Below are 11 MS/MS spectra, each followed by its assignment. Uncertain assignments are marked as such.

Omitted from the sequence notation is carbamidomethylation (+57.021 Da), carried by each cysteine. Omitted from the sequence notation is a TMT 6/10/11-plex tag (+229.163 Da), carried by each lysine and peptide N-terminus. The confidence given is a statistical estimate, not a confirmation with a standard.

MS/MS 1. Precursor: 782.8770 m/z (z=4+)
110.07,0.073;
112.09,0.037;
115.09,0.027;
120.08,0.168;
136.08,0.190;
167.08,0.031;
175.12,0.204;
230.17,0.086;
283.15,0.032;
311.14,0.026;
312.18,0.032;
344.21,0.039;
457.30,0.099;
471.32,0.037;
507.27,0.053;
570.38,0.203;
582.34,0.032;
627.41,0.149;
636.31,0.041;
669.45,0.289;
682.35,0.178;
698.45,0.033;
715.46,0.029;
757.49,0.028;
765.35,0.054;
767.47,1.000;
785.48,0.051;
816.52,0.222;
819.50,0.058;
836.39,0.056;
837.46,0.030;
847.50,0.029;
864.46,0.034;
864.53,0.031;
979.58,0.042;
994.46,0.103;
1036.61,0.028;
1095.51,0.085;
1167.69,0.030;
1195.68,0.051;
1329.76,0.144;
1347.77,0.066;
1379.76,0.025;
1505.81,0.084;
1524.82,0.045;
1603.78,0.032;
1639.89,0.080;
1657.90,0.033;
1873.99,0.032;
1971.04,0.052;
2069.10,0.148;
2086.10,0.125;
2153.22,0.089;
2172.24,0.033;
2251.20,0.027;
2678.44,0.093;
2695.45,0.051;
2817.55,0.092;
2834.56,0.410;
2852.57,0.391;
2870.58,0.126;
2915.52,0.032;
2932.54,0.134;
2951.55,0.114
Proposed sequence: GALRASPPS[Phospho]FPSGS[Phospho]PVLRLS[Phospho]PCLHR (confidence 65%); or GALRASPPSFPS[Phospho]GS[Phospho]PVLRLS[Phospho]PCLHR (confidence 25%)
Protein's organism: Homo sapiens
Labelled peaks (best match): 175.12: y1, 312.18: y2, 682.35: y5, 471.32: b3, 627.41: b4, 698.45: b5, 785.48: b6, 979.58: b8, 864.46: y7-H3PO4, 1329.76: y11-H3PO4, 767.47: b6-H2O, 864.53: b7-H2O, 1195.68: b10-H3PO4, 1379.76: b12-H3PO4, 1603.78: b14-H3PO4, 2069.10: b18-H3PO4, 757.49: a6, 110.07: immonium H, 112.09: immonium R-NH3, 120.08: immonium F, 230.17: tag ion

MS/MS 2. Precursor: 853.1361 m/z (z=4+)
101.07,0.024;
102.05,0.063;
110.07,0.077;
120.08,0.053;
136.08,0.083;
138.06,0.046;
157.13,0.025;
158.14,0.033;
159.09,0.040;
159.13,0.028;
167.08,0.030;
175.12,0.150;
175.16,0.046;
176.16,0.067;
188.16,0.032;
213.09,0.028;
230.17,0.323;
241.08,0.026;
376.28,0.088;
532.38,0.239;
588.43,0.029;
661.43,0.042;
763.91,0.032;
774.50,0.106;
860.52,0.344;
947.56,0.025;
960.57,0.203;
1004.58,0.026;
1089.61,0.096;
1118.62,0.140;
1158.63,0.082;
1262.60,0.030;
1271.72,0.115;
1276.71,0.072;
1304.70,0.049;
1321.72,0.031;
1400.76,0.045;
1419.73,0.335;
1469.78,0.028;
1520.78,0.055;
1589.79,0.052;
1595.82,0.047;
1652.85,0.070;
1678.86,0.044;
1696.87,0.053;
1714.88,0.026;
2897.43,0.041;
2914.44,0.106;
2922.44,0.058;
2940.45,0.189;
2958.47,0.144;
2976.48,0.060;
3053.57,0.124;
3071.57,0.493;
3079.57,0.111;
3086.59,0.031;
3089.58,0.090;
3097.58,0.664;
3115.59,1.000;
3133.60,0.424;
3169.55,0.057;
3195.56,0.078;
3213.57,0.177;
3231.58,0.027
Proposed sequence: TGKDSGNWDTS[Phospho]GS[Phospho]ELS[Phospho]EGELEKR (confidence 90%); or TGKDSGNWDT[Phospho]SGS[Phospho]ELS[Phospho]EGELEKR (confidence 5%)
Precursor error: +0.6 ppm; Share of listed intensity explained: 34%; Protein's organism: Homo sapiens; Order taken from the database: T1-D4, S11-S16, G18-E19, L20-E21
Labelled peaks (best match): 175.12: y1, 532.38: y2, 774.50: y4, 960.57: y6, 1089.61: y7, 860.52: b4, 947.56: b5, 1004.58: b6, 1118.62: b7, 1304.70: b8, 1419.73: b9, 1520.78: b10, 1158.63: y8-H3PO4, 1271.72: y9-H3PO4, 1400.76: y10-H3PO4, 1589.79: b11-H3PO4, 1276.71: a8, 102.05: immonium E, 159.09: immonium W, 230.17: tag ion

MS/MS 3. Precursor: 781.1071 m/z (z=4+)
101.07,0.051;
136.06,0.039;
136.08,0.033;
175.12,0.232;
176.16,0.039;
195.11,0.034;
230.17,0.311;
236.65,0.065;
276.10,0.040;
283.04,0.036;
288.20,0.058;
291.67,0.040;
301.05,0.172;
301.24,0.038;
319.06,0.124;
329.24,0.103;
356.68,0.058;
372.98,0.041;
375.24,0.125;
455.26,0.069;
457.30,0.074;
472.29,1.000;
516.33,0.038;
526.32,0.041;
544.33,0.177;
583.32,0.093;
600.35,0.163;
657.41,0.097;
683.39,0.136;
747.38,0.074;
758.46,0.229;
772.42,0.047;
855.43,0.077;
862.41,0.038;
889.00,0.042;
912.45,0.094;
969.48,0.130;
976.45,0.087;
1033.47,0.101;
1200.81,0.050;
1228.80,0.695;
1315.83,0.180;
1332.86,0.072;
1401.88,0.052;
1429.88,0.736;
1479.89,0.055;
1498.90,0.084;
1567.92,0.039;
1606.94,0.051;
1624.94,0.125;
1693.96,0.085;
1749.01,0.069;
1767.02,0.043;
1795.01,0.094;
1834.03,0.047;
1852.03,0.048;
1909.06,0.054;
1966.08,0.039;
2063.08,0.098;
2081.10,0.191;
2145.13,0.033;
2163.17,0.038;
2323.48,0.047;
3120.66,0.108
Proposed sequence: VQSLTIKSNS[Phospho]S[Phospho]GS[Phospho]TGGGDM[Oxidation]QPSLR (confidence 35%); or VQSLTIKSNS[Phospho]S[Phospho]GST[Phospho]GGGDM[Oxidation]QPSLR (confidence 25%); or VQSLTIKSNS[Phospho]SGS[Phospho]T[Phospho]GGGDM[Oxidation]QPSLR (confidence 20%); or VQSLTIKSNSS[Phospho]GS[Phospho]T[Phospho]GGGDM[Oxidation]QPSLR (confidence 15%)
Protein's organism: Homo sapiens
Labelled peaks (best match): 175.12: y1, 288.20: y2, 375.24: y3, 472.29: y4, 236.65: y4^2, 600.35: y5, 747.38: y6, 862.41: y7, 976.45: y9, 1033.47: y10, 329.24: b1, 457.30: b2, 544.33: b3, 657.41: b4, 758.46: b5, 1228.80: b7, 1315.83: b8, 1429.88: b9, 455.26: y4-NH3, 583.32: y5-NH3, 291.67: y5-H2O^2, 683.39: y6-CH4SO, 855.43: y8-CH4SO, 912.45: y9-CH4SO, 969.48: y10-CH4SO, 526.32: b3-H2O, 1498.90: b10-H3PO4, 301.24: a1, 516.33: a3, 1200.81: a7, 1401.88: a9, 276.10: M[Oxidation]Q internal, 101.07: immonium Q, 230.17: tag ion

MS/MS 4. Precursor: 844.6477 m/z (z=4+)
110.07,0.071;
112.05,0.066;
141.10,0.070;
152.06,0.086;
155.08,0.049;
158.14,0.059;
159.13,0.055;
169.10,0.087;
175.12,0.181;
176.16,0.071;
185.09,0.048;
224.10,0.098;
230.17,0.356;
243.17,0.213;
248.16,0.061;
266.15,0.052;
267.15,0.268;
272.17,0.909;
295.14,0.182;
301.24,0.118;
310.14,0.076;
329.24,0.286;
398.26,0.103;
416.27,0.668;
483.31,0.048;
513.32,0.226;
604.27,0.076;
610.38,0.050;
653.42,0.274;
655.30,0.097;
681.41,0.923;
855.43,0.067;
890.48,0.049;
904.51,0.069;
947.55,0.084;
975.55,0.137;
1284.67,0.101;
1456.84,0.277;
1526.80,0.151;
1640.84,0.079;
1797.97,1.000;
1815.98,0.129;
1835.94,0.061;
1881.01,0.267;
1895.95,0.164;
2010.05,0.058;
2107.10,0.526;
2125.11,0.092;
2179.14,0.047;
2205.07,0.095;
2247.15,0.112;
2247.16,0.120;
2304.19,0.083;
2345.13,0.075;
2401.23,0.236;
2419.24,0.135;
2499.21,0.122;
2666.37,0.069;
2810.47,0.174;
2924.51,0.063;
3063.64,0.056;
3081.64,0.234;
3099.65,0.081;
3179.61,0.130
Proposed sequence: VSPPAPGS[Phospho]APET[Phospho]PEDKSKPCGS[Phospho]PR (confidence 95%)
Precursor error: -0.4 ppm; Share of listed intensity explained: 56%; Protein's organism: Homo sapiens; Order taken from the database: P6-T12, P13-S22
Labelled peaks: 175.12: y1, 272.17: y2, 1895.95: y12, 329.24: b1, 416.27: b2, 513.32: b3, 610.38: b4, 681.41: b5, 655.30: y6-H3PO4, 1456.84: y9-H3PO4, 1797.97: y12-H3PO4, 2205.07: y15-H3PO4, 398.26: b2-H2O, 904.51: b8-H3PO4, 975.55: b9-H3PO4, 301.24: a1, 653.42: a5, 141.10: PA-CO internal, 155.08: PG internal, 169.10: PA internal, 185.09: SP internal, 266.15: PPA internal, 230.17: tag ion

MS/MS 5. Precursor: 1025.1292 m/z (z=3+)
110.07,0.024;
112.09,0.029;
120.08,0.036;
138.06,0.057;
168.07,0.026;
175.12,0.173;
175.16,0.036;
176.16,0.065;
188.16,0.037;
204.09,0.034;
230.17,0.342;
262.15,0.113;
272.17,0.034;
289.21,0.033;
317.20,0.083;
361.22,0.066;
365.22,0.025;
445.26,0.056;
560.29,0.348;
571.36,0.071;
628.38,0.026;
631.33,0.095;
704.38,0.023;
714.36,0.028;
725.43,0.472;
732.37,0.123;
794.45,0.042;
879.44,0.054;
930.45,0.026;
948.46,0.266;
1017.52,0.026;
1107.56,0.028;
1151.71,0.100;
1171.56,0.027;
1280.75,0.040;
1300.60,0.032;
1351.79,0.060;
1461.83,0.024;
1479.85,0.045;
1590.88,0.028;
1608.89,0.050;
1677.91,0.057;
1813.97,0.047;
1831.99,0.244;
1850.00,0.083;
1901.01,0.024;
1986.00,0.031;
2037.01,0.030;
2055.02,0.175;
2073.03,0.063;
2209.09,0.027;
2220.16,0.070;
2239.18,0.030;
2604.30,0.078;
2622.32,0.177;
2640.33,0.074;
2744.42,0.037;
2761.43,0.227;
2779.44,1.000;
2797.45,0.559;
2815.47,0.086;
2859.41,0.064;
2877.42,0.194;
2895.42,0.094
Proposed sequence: SQDATFS[Phospho]PGS[Phospho]EQAEKS[Phospho]PGPIVSR (confidence 99%)
Precursor error: +0.3 ppm; Share of listed intensity explained: 41%; Protein's organism: Homo sapiens; Order taken from the database: S7-S16, P19-I20
Labelled peaks: 175.12: y1, 262.15: y2, 361.22: y3, 571.36: y5, 628.38: y6, 725.43: y7, 317.20: b1, 445.26: b2, 560.29: b3, 631.33: b4, 732.37: b5, 879.44: b6, 794.45: y8-H3PO4, 1151.71: y9-H3PO4, 1280.75: y10-H3PO4, 1351.79: y11-H3PO4, 1479.85: y12-H3PO4, 1608.89: y13-H3PO4, 714.36: b5-H2O, 948.46: b7-H3PO4, 289.21: a1, 704.38: a5, 365.22: PGPI internal, 112.09: immonium R-NH3, 120.08: immonium F, 230.17: tag ion

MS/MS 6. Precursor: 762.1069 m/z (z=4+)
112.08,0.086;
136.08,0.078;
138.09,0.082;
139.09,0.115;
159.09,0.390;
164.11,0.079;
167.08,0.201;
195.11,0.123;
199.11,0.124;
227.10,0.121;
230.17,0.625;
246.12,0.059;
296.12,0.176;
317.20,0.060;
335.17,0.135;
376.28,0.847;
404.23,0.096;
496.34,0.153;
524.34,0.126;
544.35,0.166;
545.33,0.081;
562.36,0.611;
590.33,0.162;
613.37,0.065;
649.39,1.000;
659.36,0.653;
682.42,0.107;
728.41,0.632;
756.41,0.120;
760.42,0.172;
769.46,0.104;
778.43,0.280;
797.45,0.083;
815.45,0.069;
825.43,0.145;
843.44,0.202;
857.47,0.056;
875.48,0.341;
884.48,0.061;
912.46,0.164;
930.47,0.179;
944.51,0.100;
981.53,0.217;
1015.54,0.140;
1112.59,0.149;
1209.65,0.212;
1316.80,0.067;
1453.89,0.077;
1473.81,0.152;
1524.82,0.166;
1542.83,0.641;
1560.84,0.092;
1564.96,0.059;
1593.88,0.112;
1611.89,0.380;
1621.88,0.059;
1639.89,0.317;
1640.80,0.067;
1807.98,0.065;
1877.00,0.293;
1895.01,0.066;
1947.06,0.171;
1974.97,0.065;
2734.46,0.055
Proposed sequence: SSSVS[Phospho]PSSWKS[Phospho]PPAS[Phospho]PESWK (confidence 95%)
Precursor error: +1.4 ppm; Share of listed intensity explained: 56%; Protein's organism: Homo sapiens; Order taken from the database: S3-V4, S5-S15
Labelled peaks: 376.28: y1, 562.36: y2, 649.39: y3, 778.43: y4, 875.48: y5, 317.20: b1, 404.23: b2, 590.33: b4, 544.35: y2-H2O, 545.33: y2-NH3, 760.42: y4-H2O, 857.47: y5-H2O, 944.51: y6-H3PO4, 1015.54: y7-H3PO4, 1112.59: y8-H3PO4, 1209.65: y9-H3PO4, 659.36: b5-H3PO4, 756.41: b6-H3PO4, 843.44: b7-H3PO4, 930.47: b8-H3PO4, 1473.81: b10-H3PO4, 195.11: PP internal, 199.11: PE-CO internal, 227.10: PE internal, 159.09: immonium W, 230.17: tag ion

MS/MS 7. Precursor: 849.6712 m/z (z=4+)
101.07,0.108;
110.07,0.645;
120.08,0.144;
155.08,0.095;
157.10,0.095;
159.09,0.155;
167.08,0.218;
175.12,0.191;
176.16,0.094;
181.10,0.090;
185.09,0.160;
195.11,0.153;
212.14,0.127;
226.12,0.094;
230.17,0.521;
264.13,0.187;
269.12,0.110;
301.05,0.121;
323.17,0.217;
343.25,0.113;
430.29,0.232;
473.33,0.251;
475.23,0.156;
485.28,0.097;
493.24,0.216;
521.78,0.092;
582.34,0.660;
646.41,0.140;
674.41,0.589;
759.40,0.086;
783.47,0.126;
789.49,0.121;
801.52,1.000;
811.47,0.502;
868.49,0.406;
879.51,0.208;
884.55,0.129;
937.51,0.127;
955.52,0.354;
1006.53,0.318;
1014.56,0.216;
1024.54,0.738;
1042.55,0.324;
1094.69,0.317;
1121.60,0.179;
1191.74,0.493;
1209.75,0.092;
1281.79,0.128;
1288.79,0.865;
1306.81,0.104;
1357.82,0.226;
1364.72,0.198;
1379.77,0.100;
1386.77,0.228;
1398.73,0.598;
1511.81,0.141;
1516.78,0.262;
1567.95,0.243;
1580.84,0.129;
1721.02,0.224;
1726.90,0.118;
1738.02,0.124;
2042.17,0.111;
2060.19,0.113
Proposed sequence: LSPFHGSSPPQST[Phospho]PLS[Phospho]PPPLT[Phospho]PKATR (confidence 70%); or LSPFHGSSPPQS[Phospho]TPLS[Phospho]PPPLT[Phospho]PKATR (confidence 15%); or LSPFHGSSPPQS[Phospho]T[Phospho]PLSPPPLT[Phospho]PKATR (confidence 10%)
Protein's organism: Homo sapiens
Labelled peaks (best match): 175.12: y1, 801.52: y5, 1386.77: y10, 343.25: b1, 430.29: b2, 674.41: b4, 811.47: b5, 868.49: b6, 955.52: b7, 1042.55: b8, 521.78: b8^2, 1364.72: b11, 884.55: y6-H3PO4, 1094.69: y8-H3PO4, 1191.74: y9-H3PO4, 1288.79: y10-H3PO4, 937.51: b7-H2O, 1024.54: b8-H2O, 1121.60: b9-H2O, 646.41: a4, 783.47: a5, 1014.56: a8, 157.10: SP-CO internal, 167.08: SP-H2O internal, 185.09: SP internal, 195.11: PP internal, 226.12: PQ internal, 323.17: PPQ internal, 101.07: immonium Q, 110.07: immonium H, 120.08: immonium F, 230.17: tag ion

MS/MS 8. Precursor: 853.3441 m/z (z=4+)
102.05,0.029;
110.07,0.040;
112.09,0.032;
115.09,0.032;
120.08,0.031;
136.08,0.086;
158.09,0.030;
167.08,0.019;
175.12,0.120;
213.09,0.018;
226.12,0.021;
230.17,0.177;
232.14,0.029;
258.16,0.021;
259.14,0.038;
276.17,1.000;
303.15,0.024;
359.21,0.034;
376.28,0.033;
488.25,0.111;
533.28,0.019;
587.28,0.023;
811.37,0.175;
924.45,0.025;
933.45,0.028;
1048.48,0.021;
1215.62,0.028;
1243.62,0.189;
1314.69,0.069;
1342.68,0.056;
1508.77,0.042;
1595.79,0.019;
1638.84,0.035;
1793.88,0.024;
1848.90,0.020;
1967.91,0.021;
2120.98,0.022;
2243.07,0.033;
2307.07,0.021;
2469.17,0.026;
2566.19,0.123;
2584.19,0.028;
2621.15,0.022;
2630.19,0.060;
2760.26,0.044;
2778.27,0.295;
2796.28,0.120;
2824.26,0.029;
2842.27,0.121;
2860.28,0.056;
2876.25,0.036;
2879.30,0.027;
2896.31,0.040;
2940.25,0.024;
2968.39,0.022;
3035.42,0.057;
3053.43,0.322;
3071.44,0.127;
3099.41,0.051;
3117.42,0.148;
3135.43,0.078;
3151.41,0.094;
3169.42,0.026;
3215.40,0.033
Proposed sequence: ESSYDIYRVPS[Phospho]SQS[Phospho]M[Oxidation]EDRGYS[Phospho]PDTR (confidence 65%); or ESSYDIYRVPSS[Phospho]QS[Phospho]M[Oxidation]EDRGYS[Phospho]PDTR (confidence 25%); or ESSYDIYRVPS[Phospho]S[Phospho]QSM[Oxidation]EDRGYS[Phospho]PDTR (confidence 10%)
Protein's organism: Homo sapiens
Labelled peaks (best match): 175.12: y1, 276.17: y2, 488.25: y4, 359.21: b1, 533.28: b3, 811.37: b5, 924.45: b6, 1243.62: b8, 1342.68: b9, 158.09: y1-NH3, 258.16: y2-H2O, 259.14: y2-NH3, 933.45: y8-H3PO4, 1048.48: y9-H3PO4, 1508.77: b11-H3PO4, 1595.79: b12-H3PO4, 1215.62: a8, 1314.69: a9, 213.09: PD internal, 102.05: immonium E, 112.09: immonium R-NH3, 136.08: immonium Y, 230.17: tag ion

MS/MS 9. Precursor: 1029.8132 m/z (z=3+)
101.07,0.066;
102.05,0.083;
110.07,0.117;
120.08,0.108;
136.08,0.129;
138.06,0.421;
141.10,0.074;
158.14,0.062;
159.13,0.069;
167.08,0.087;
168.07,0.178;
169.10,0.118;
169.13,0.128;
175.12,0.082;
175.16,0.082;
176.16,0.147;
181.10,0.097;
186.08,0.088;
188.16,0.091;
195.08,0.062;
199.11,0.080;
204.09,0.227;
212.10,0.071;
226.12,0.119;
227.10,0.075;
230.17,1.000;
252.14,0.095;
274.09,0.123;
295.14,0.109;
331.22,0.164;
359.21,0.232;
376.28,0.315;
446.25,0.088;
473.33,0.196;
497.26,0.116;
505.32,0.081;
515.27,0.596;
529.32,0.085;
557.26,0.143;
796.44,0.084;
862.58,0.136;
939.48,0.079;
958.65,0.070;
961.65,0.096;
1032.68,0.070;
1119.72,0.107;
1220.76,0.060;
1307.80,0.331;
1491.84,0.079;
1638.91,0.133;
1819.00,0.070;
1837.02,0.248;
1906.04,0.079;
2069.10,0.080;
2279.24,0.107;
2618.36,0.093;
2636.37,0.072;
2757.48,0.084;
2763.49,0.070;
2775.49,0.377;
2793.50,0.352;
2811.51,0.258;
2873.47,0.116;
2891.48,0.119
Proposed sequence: ESS[Phospho]PLYS[Phospho]PTFS[Phospho]DSTSAVKEK (confidence 60%); or ESS[Phospho]PLY[Phospho]SPTFS[Phospho]DSTSAVKEK (confidence 15%); or ESS[Phospho]PLY[Phospho]S[Phospho]PTFSDSTSAVKEK (confidence 10%)
Protein's organism: Homo sapiens
Labelled peaks (best match): 376.28: y1, 505.32: y2, 862.58: y3, 961.65: y4, 1032.68: y5, 1119.72: y6, 1220.76: y7, 1307.80: y8, 359.21: b1, 446.25: b2, 1491.84: y10-H3PO4, 1638.91: y11-H3PO4, 1837.02: y13-H3PO4, 515.27: b3-H3PO4, 331.22: a1, 102.05: immonium E, 120.08: immonium F, 136.08: immonium Y, 230.17: tag ion

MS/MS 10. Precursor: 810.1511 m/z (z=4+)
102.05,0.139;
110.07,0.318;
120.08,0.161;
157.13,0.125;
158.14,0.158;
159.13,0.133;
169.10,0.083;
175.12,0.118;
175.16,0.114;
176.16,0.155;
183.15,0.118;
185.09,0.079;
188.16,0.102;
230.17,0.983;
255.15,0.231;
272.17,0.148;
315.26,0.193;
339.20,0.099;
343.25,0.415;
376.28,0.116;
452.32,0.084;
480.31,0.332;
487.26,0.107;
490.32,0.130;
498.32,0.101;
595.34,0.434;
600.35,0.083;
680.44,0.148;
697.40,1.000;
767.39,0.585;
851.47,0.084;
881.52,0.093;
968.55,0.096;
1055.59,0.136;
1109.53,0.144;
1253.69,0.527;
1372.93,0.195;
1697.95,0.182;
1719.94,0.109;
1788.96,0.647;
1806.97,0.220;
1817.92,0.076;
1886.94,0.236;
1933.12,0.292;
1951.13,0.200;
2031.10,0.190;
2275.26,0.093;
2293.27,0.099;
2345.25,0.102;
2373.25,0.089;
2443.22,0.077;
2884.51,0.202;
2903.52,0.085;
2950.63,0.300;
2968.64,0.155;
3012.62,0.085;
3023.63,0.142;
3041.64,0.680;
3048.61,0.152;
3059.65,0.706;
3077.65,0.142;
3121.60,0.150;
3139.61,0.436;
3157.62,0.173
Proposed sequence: LHN[Deamidated]GDLCS[Phospho]PKRS[Phospho]PTSSAIPLQSPR (confidence 90%)
Precursor error: -2.1 ppm; Share of listed intensity explained: 51%; Protein's organism: Homo sapiens; Order taken from the database: G4-D5, L6-S8, P9-R11, P13-T14, A17-I18, Q21-S22
Labelled peaks: 175.12: y1, 272.17: y2, 487.26: y4, 600.35: y5, 697.40: y6, 881.52: y8, 968.55: y9, 1055.59: y10, 1253.69: y12, 2031.10: y16, 343.25: b1, 480.31: b2, 595.34: b3, 767.39: b5, 1817.92: b11, 255.15: y2-NH3, 1933.12: y16-H3PO4, 2373.25: y19-H3PO4, 1109.53: b8-H3PO4, 1719.94: b11-H3PO4, 1886.94: b12-H3PO4, 2443.22: b18-H3PO4, 315.26: a1, 452.32: a2, 185.09: SP internal, 339.20: PLQ internal, 110.07: immonium H, 230.17: tag ion

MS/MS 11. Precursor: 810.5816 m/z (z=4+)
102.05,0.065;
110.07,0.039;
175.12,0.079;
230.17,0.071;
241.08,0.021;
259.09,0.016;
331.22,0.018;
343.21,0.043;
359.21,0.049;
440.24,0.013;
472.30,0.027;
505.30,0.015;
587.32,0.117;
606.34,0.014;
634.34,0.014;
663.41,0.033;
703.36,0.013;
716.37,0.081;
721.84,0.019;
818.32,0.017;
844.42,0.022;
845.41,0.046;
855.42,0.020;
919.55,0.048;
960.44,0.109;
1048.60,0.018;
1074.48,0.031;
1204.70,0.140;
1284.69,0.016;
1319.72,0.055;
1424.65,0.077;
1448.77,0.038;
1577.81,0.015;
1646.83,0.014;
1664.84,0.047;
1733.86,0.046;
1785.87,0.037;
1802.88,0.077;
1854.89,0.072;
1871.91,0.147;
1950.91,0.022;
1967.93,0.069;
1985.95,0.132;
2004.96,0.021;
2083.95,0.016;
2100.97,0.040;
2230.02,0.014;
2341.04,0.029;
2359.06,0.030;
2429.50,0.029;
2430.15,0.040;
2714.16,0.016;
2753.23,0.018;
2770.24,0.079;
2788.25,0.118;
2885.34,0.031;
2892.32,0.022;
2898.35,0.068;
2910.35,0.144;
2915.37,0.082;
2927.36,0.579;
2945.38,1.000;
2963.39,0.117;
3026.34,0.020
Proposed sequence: ELDEEDNS[Phospho]S[Phospho]S[Phospho]SEEDRESTAQKR (confidence 75%); or ELDEEDNS[Phospho]S[Phospho]SS[Phospho]EEDRESTAQKR (confidence 20%)
Protein's organism: Homo sapiens
Labelled peaks (best match): 175.12: y1, 919.55: y6, 1048.60: y7, 1204.70: y8, 1319.72: y9, 1448.77: y10, 1577.81: y11, 1664.84: y12, 359.21: b1, 472.30: b2, 587.32: b3, 716.37: b4, 845.41: b5, 960.44: b6, 1074.48: b7, 1646.83: y12-H2O, 1733.86: y13-H3PO4, 331.22: a1, 102.05: immonium E, 230.17: tag ion

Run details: Origin (species): Homo sapiens. Digest: trypsin. Spectra were acquired on Q Exactive HF-X. The peak lists were processed by MaxQuant, which moves fragments of known charge to their 1+ m/z.